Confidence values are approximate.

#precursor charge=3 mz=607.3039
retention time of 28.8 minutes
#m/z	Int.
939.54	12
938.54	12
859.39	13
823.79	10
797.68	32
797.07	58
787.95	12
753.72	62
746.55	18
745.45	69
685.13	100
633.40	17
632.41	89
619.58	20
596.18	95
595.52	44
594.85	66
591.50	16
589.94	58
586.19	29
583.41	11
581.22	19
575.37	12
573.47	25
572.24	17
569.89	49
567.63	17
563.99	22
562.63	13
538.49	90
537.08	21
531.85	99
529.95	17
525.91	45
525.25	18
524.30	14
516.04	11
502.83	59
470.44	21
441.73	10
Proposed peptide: LNSHMNALH[Carbamidomethyl]LGSQANR 0.65
Precursor neutral mass: 1818.890 Da
Annotation:
- 575.37: y5
- 632.41: y6
- 745.45: y7
- 939.54: y8
- 470.44: y8^2
- 562.63: y10^2
- 619.58: y11^2
- 685.13: y12^2
- 753.72: y13^2
- 502.83: y13^3
- 797.07: y14^2
- 531.85: y14^3
- 569.89: y15^3
- 583.41: b5
- 538.49: b9^2
- 594.85: b10^2
- 823.79: b15^2
- 633.40: y6+i
- 746.55: y7+i

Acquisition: The sample was taken from Homo sapiens. Conditions of this sample: genotype: G6PD site-specific acetyl-lysine K497; extract: in-gel trypsin digest of G6PD band. Enzyme: trypsin. Data were collected with CID fragmentation on LTQ Orbitrap. Fragments were measured at unit resolution, so match them within 0.5 m/z.